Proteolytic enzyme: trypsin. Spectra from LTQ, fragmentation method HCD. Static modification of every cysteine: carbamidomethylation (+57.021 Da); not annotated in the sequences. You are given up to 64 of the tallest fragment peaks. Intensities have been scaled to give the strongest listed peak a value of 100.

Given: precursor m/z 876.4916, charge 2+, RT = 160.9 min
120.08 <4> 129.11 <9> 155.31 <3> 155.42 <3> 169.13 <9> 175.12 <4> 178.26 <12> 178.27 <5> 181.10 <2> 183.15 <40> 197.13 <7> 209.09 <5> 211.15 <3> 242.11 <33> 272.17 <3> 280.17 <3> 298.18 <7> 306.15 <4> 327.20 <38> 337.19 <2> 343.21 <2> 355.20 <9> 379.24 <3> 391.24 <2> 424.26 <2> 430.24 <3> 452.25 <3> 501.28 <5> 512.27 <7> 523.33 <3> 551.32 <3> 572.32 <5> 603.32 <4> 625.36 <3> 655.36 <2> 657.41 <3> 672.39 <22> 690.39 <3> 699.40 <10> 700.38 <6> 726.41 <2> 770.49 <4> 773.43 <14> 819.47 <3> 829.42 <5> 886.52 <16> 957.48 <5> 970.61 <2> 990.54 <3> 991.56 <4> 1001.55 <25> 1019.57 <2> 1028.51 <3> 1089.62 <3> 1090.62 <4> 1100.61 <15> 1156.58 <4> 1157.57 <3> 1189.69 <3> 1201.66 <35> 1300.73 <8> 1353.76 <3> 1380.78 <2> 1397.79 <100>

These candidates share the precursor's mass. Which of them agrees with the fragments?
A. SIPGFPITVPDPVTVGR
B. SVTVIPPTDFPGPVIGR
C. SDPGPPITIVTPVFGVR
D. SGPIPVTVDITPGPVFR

D

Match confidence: 0.99
Matched peaks: y13 at 1397.79 | internal-PI-CO at 183.15 | a4 at 327.20 | y11 at 1201.66 | b3 at 242.11 | y9 at 1001.55 | y6 at 672.39 | y8 at 886.52 | y10 at 1100.61 | y7 at 773.43 | y13(2+) at 699.40 | b4 at 355.20 | internal-PV-CO at 169.13 | y12 at 1300.73 | internal-PVTVD at 512.27 | internal-PV at 197.13 | internal-PVT at 298.18 | y9(2+) at 501.28 | y1 at 175.12 | Imm-F at 120.08 | a6 at 523.33 | y13-H2O(2+) at 690.39 | b6 at 551.32 | internal-PVTVDI at 625.36 | internal-PI at 211.15 | internal-PVT-H2O at 280.17 | b5 at 452.25 | y6-NH3 at 655.36 | a5 at 424.26 | b4-H2O at 337.19